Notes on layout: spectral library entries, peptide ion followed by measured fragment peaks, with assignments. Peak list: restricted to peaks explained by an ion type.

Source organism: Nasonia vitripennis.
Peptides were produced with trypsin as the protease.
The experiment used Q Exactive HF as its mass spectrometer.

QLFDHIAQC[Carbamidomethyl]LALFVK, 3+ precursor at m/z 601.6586
peak(577.370, 10000) (y5); peak(623.293, 8711) (b5-H2O); peak(624.281, 7910) (b5-NH3)
peak(808.397, 7046) (b7-NH3); peak(147.112, 6133) (y1); peak(197.128, 6060) (y3++)
peak(850.484, 6016) (y7); peak(1049.581, 5840) (y9); peak(737.360, 5801) (b6-NH3)
peak(393.249, 5635) (y3); peak(246.181, 5444) (y2); peak(506.332, 5107) (y4)
peak(214.154, 4861) (a2); peak(690.459, 4614) (y6); peak(936.454, 4597) (b8-NH3)
peak(312.149, 4531) (b5-H2O++); peak(129.102, 4399) (y1-H2O); peak(400.160, 3992) (int. FDH)
peak(130.086, 3860) (y1-NH3); peak(486.234, 3721) (b4-H2O); peak(133.043, 3660) (imm. C(cam))
peak(640.314, 3440) (b11-H2O++); peak(978.546, 3267) (y8); peak(332.195, 3171) (int. ALF)
peak(548.753, 2257) (b9-H2O++ isotope); peak(368.691, 2238) (b6-H2O++); peak(961.508, 2168) (y8-NH3)
peak(548.253, 2126) (b9-H2O++); peak(468.240, 2062) (b8-H2O++); peak(345.158, 2043) (int. C[Carbamidomethyl]LA)
peak(825.423, 1974) (b7); peak(1096.479, 1771) (b9-NH3); peak(404.210, 1702) (b7-H2O++)
Chance of being right: 0.99

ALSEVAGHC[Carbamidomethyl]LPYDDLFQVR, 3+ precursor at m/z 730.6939
peak(1152.564, 10000) (y9); peak(157.133, 6152) (a2); peak(892.450, 4651) (y7)
peak(549.312, 3389) (y4); peak(777.424, 3225) (y6); peak(1003.473, 2808) (y17++)
peak(185.128, 2766) (b2); peak(1038.501, 2766) (b10); peak(662.396, 2478) (y5)
peak(1055.512, 2384) (y8); peak(925.421, 1915) (b9); peak(1425.675, 1775) (y11)
peak(576.786, 1581) (y9++); peak(1265.655, 1401) (y10); peak(491.175, 1205) (int. PYDD)
peak(175.119, 1190) (y1); peak(217.081, 1180) (int. SE); peak(402.245, 1011) (y3)
peak(895.435, 988) (y15++); peak(376.148, 948) (int. PYD); peak(845.903, 906) (y14++)
peak(426.153, 609) (int. AGHC[Carbamidomethyl]); peak(355.118, 594) (int. GHC[Carbamidomethyl]); peak(272.159, 590) (b3)
peak(765.384, 577) (b8); peak(316.150, 554) (int. SEV); peak(781.874, 525) (y12++)
Chance of being right: 0.99